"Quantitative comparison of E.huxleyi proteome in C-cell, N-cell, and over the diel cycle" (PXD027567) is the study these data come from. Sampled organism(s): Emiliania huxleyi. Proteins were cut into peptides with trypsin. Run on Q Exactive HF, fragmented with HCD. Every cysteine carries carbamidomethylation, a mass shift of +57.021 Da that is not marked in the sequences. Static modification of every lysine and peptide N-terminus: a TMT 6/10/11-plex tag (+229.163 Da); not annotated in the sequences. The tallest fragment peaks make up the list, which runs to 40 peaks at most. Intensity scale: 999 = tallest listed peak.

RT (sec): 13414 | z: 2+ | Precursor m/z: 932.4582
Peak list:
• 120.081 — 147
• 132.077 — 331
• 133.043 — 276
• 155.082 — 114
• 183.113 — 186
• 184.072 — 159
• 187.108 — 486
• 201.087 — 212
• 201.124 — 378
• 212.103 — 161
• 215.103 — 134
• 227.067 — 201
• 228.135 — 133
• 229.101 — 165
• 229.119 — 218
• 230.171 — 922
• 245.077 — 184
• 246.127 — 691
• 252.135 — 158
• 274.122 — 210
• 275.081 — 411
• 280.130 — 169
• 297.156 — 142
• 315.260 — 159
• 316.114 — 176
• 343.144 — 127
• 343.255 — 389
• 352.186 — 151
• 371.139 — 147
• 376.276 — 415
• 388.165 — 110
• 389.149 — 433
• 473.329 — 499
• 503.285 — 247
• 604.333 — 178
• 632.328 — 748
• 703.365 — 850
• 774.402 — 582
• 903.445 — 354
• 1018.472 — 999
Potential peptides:
#1 LCEAAEDLNCIDVL	99%
Calculated mass: 1862.8957 Da
Mass error: +3.3 ppm
Matched intensity: 50%
Backbone bonds with an ion: 7 of 13
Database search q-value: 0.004
Measured neutral mass: 1862.902 Da
Peptide ends: one end was not made by the enzyme
Order not shown by the fragments: L8-L14
Peak labels: b1 (343.255), b2 (503.285), b3 (632.328), b4 (703.365), b5 (774.402), b6 (903.445), b7 (1018.472), a1 (315.260), a3 (604.333), AED internal (316.114), LNC internal (388.165), CID internal (389.149), imm(C(cam)) (133.043), whole tag (230.171)